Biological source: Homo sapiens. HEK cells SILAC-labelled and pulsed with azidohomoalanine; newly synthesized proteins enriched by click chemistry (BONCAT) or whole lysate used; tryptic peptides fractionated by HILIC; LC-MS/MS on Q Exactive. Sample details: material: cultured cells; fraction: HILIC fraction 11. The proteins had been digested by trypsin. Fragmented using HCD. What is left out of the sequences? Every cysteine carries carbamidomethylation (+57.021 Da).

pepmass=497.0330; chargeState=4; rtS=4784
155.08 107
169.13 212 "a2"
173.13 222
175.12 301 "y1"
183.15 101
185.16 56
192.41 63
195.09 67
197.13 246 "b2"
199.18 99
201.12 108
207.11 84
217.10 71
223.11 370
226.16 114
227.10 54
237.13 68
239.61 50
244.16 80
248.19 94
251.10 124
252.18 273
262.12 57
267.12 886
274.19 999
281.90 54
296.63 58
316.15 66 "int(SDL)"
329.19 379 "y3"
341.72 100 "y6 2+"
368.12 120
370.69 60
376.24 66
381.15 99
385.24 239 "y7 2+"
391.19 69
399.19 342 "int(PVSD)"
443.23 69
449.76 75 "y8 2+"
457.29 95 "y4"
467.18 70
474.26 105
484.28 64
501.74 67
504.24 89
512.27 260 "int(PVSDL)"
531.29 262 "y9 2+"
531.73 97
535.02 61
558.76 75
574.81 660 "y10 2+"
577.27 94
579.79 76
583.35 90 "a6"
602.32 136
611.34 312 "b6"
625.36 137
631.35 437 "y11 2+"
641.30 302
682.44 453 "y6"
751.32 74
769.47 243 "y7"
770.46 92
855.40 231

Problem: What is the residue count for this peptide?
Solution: 18 amino acid residues.

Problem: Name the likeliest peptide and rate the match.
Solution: VPVSDLLLSYESPKKPGR [0.99]

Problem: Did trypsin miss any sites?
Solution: The sequence shows 1: after K14.